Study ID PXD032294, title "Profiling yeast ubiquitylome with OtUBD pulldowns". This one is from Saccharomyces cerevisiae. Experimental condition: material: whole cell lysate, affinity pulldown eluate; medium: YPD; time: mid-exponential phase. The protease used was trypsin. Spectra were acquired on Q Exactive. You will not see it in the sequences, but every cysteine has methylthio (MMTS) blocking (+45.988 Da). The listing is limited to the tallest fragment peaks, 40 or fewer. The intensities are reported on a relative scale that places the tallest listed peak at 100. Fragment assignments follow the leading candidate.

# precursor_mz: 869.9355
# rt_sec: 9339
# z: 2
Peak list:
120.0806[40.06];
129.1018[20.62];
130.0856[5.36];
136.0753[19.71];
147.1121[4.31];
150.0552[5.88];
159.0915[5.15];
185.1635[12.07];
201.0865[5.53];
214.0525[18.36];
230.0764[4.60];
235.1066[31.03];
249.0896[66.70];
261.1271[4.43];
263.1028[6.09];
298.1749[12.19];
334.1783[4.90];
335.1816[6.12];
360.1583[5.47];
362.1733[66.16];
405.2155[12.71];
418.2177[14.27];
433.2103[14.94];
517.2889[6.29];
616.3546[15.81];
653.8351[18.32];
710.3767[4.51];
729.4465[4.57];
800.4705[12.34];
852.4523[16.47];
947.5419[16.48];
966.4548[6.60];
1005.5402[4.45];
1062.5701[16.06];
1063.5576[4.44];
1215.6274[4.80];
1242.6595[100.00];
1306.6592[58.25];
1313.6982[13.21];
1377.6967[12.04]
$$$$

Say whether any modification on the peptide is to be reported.
Yes. The peptide carries the following: oxidation on M2 and oxidation on M6.

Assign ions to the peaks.
418.22 y3+, 517.29 y4+, 616.35 y5+, 729.45 y6+, 800.47 y7+, 947.54 y8+, 1062.57 y9+, 1306.66 y11+, 653.84 y11++, 1377.70 y12+, 249.09 b2+, 362.17 b3+, 433.21 b4+, 1242.66 y11-CH4SO+, 1313.70 y12-CH4SO+, 298.17 b3-CH4SO+, 334.18 a3+, 405.22 a4+, 235.11 int(DF-CO), 261.13 int(M(ox)L), 263.10 int(DF), 120.08 F immonium, 159.09 W immonium

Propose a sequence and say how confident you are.
TM(ox)LAPM(ox)DFAIVVGWR (0.99)

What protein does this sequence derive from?
Fatty acid synthase subunit beta (FAS1, P07149), residues 1318 to 1332.

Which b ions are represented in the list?
b2, b3 and b4.